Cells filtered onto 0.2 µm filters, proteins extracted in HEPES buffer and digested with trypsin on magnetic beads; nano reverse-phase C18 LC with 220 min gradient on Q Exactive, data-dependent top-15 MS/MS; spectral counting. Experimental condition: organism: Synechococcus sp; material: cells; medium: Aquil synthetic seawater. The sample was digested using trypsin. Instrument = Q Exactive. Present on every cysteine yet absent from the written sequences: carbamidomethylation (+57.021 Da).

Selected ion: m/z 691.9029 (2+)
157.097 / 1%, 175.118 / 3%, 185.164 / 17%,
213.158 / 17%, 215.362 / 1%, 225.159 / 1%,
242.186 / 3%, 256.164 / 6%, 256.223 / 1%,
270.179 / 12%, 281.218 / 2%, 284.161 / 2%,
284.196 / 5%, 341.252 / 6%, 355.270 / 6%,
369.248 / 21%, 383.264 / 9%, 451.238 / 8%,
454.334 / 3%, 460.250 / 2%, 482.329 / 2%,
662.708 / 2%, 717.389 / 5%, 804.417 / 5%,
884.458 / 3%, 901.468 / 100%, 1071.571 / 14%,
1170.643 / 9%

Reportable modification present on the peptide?
None to report.

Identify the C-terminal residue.
R = arginine.

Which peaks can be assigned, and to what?
175.118 (y1 +R), 460.250 (y4 +GVE), 717.389 (y7 +GVT), 804.417 (y8 +S), 901.468 (y9 +P), 451.238 (y9²⁺), 1071.571 (y11 +GI), 1170.643 (y12 +V), 213.158 (b2 +LV), 369.248 (b4 +VG), 482.329 (b5 +I), 185.164 (a2), 341.252 (a4), 454.334 (a5), 157.097 (VG internal), 256.164 (VVG internal), 270.179 (VGI internal)

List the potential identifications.
LVVGIPSGVTGVER
How sure: firm, 99%
Close rivals: none found

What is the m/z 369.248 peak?
m/z 369.248 represents b4, namely the first 4 residues (LVVG), charge 1+.